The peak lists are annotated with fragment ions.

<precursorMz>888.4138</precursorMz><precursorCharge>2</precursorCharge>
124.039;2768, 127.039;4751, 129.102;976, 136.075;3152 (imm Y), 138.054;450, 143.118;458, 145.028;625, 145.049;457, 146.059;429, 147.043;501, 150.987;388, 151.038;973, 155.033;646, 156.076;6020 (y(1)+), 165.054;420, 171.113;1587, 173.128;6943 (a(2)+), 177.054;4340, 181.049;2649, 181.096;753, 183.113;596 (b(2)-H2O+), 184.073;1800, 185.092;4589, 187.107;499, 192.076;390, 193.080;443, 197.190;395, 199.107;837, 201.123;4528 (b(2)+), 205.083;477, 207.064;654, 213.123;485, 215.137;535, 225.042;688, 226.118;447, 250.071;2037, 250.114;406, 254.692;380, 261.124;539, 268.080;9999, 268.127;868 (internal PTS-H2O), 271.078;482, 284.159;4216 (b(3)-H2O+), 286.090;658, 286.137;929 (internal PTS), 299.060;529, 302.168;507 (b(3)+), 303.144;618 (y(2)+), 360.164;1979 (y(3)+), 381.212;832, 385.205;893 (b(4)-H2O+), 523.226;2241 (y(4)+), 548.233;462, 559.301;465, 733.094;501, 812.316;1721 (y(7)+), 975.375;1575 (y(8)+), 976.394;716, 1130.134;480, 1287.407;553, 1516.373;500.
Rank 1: SLTTPTSLYSSDYGFH (high, 99%)
PTMs: none
Molecular formula: C80H114N18O28
Matched intensity: 40%
Cleavages seen: 8 of 15
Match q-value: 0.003
Measured neutral mass: 1774.813 Da

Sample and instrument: The sample under study is from Aspergillus niger. The study asks whether a single Aspergillus niger colony adapts its molecular responses locally when different parts of it grow on spatially separated carbon substrates (glucose, wheat bran, sugar beet pulp). Colony sections were profiled by transcriptomics, proteomics and metabolomics; this dataset holds a proteomics run. Sample details: extract: tryptic peptides. Digest: trypsin. MS used: Q Exactive.